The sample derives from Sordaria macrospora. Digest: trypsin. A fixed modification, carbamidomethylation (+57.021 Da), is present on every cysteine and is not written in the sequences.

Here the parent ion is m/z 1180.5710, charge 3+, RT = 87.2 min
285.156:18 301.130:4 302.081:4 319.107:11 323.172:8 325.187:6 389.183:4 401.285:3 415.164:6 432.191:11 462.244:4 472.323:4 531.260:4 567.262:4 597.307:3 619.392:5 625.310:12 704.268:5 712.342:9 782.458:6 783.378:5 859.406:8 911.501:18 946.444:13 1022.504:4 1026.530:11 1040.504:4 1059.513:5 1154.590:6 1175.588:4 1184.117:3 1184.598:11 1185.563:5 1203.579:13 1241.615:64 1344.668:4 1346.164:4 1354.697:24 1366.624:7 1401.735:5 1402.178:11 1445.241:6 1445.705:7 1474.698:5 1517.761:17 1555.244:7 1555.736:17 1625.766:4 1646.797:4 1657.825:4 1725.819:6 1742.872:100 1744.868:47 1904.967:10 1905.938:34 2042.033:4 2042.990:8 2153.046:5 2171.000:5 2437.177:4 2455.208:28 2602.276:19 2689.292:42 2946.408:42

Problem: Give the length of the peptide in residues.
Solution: 30 residues in total.

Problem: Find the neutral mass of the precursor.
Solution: Neutral mass: 3538.691 Da; formula: (m/z − 1.00728) × 3.

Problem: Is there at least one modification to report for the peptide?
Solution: Yes, the peptide has oxidation on M4.

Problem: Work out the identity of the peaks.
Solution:
285.156  b3
301.130  int(HY)
319.107  int(NGM[+15.9949])
325.187  int(PVQ)
389.183  int(YPQ)
401.285  y3
415.164  b4-NH3
432.191  b4
462.244  int(PVQH)
472.323  y4
619.392  y5
625.310  int(PVQHY)
782.458  y6
911.501  y7
1026.530  y8
1154.590  y9
1175.588  y19-NH3++
1241.615  y10
1344.668  y22++
1354.697  y11
1517.761  y12
1742.872  y14
1905.938  y15
2042.990  y16
2153.046  y17-H2O
2437.177  y20-NH3

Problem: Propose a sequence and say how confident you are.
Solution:
- INGM[+15.9949]YGSLSFSPVQHYPQYISQDEYFALLR (confidence 99%)

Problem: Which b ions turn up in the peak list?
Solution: b3 and b4.

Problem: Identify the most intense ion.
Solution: Ion y14 is the peak at m/z 1742.872: the last 14 residues (PQYISQDEYFALLR), charge 1+.

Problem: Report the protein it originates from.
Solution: Trehalose-6-phosphate phosphatase (SMACR_07606, A0A8S9A197), residues 561 to 590.

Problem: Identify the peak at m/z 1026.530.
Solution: m/z 1026.530 corresponds to y8, i.e. the last 8 residues (DEYFALLR), charge 1+.